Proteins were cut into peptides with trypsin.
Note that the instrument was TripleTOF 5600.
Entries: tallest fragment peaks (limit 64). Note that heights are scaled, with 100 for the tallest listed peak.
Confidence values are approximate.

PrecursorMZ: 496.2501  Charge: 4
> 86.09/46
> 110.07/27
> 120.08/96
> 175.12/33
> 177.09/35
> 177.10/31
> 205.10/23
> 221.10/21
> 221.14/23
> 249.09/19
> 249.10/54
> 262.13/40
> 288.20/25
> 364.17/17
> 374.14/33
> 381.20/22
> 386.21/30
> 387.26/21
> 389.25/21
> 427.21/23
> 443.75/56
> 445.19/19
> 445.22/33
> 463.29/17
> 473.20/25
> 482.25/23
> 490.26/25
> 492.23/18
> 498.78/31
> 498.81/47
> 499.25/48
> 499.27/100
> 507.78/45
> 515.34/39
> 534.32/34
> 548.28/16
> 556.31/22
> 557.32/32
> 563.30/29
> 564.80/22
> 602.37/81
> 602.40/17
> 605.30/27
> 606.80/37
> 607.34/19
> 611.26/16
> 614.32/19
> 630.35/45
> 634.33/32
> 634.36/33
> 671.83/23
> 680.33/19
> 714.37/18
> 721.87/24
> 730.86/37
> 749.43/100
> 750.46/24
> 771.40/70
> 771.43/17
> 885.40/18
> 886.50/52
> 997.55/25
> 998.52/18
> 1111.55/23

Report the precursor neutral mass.
By the relation M = (m/z − 1.00728) × 4, M is 1980.971 Da.

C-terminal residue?
Arginine, symbol R.

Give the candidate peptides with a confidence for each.
GFGFITFTNPEHASVAMR, almost certain

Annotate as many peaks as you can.
86.09 = imm(L/I), 175.12 = y1, 177.10 = a2, 205.10 = b2, 499.25 = y9 2+, 563.30 = y5, 605.30 = b6-H2O, 606.80 = y11 2+, 634.33 = y6, 680.33 = y12 2+, 730.86 = y13 2+, 771.40 = y7, 1111.55 = y10

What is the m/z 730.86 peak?
It is y13 2+ at m/z 730.86: the last 13 residues (TFTNPEHASVAMR), charge 2+.